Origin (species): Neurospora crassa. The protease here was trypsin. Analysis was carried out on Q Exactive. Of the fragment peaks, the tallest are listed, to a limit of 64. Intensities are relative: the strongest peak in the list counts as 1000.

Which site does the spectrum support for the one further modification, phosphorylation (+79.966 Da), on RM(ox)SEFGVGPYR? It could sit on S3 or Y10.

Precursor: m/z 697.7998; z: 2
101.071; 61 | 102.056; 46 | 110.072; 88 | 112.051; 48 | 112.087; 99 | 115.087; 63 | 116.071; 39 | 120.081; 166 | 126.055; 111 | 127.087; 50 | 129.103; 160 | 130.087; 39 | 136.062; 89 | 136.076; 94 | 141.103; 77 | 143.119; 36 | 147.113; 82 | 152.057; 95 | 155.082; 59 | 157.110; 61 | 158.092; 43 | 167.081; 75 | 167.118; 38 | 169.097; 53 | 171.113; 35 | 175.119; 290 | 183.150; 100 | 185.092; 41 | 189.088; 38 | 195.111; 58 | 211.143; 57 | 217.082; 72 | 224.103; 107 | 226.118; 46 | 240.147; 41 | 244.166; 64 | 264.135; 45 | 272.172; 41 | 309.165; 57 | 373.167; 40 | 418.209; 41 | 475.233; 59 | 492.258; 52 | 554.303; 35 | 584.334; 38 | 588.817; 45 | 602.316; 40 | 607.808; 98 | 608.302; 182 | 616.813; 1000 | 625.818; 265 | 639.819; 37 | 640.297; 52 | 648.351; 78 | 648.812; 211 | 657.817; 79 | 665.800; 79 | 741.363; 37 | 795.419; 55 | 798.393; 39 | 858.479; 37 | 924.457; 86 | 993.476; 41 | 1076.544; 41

RM(ox)S(ph)EFGVGPYR, modified at S3. The fragment evidence, y6 at 648.351, y7 at 795.419 and y8 at 924.457, agrees with S3 but not with Y10.

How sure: firm, 99%
Fragment matches: 102.06 [immonium E] | 112.09 [immonium R-NH3] | 120.08 [immonium F] | 136.08 [immonium Y] | 157.11 [y1-H2O] | 158.09 [y1-NH3] | 175.12 [y1] | 240.15 [b2-CH4SO] | 373.17 [b3-H3PO4] | 418.21 [y3-NH3] | 475.23 [y4-NH3] | 492.26 [y4] | 648.35 [y6] | 648.81 [parent-H3PO4^2] | 665.80 [parent-CH4SO^2] | 795.42 [y7] | 924.46 [y8] | 993.48 [y9-H3PO4]